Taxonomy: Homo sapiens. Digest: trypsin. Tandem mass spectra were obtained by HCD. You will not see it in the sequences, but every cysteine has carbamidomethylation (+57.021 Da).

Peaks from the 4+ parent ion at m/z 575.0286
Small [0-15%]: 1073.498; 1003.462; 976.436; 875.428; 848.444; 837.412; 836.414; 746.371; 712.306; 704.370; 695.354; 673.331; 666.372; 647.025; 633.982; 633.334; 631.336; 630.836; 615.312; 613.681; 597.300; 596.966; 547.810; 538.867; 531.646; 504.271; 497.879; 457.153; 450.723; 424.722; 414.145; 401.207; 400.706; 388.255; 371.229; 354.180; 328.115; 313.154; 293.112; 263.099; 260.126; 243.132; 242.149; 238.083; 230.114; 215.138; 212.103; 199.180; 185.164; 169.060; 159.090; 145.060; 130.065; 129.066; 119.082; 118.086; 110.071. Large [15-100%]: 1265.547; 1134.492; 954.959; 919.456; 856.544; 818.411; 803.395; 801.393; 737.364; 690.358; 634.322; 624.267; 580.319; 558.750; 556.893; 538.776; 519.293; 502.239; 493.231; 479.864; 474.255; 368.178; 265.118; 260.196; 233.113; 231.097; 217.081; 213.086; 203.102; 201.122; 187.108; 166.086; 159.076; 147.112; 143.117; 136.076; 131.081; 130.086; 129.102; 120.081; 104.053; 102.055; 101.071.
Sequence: SATEEDTIRMMITQGNMQLK
Chance of being right: 99%
Formula: C93H161N27O34S3; Calculated monoisotopic mass: 2296.0861 Da; Matched intensity: 54%; Protein: LYR motif-containing protein 2 (LYRM2, Q9NU23); Protein positions: 58-77; Protein's organism: Homo sapiens; Neutral mass: 2296.085 Da; Order not shown by the fragments: E5-R9
What each peak is:
- 147.11: y1
- 260.20: y2
- 388.26: y3
- 519.29: y4
- 633.33: y5
- 690.36: y6
- 818.41: y7
- 919.46: y8
- 954.96: y16++
- 737.36: y19+++
- 159.08: b2
- 260.13: b3
- 1003.46: b9
- 502.24: b9++
- 1134.49: b10
- 1265.55: b11
- 129.10: y1-H2O
- 130.09: y1-NH3
- 371.23: y3-NH3
- 673.33: y6-NH3
- 801.39: y7-NH3
- 401.21: y7-NH3++
- 493.23: b9-H2O++
- 558.75: b10-H2O++
- 624.27: b11-H2O++
- 131.08: a2
- 203.10: int TE-CO
- 212.10: int TQ-H2O
- 213.09: int TE-H2O
- 215.14: int TI
- 217.08: int DT
- 230.11: int TQ
- 231.10: int TE
- 242.15: int QL
- 101.07: imm Q
- 102.06: imm E
- 104.05: imm M